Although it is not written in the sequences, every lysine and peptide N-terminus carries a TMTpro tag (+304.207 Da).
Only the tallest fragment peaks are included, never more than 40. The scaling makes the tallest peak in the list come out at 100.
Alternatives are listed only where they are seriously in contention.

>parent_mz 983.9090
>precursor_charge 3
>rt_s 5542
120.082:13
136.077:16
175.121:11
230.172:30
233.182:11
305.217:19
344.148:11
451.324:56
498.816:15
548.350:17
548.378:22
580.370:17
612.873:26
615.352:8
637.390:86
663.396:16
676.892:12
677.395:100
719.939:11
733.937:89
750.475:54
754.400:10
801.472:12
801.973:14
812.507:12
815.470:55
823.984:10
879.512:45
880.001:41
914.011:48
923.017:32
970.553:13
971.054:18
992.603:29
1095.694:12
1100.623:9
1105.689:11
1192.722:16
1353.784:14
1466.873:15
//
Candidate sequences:
* MKQVEELYQSLLELGEK - near certain
PTMs: only the fixed ones; Precursor error: +11.4 ppm; Cleavages seen: 14 of 16; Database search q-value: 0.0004; From protein: Spectrin alpha chain, non-erythrocytic 1 (Sptan1, P16546); Residues: 1066-1082; Order not fixed by the main ion series: M1-Q3
Peaks accounted for:
677.395 → b6++
733.937 → b7++
637.390 → y3+
451.324 → y1+
815.470 → b8++
750.475 → y4+
914.011 → b10-H2O++
879.512 → y5+
923.017 → b10++
992.603 → y6+
612.873 → b5++
305.217 → cleaved tag
971.054 → b11-NH3++
580.370 → y2+
548.350 → b4++
136.077 → imm Y
1192.722 → y8+
1466.873 → b7+
498.816 → b3++
1353.784 → b6+
970.553 → b11-H2O++
1095.694 → b4+
1105.689 → y7+
1100.623 → b13++

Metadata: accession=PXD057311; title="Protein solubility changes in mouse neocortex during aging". The analysed material came from Mus musculus. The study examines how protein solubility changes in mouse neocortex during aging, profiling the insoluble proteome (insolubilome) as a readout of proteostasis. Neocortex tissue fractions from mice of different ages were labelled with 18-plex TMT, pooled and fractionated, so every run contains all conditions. The sample: run type: fraction series; material: neocortex; fraction: basic pH fraction 30. Enzyme: trypsin. For these measurements the instrument was Orbitrap Exploris 480 and fragmentation was done by HCD.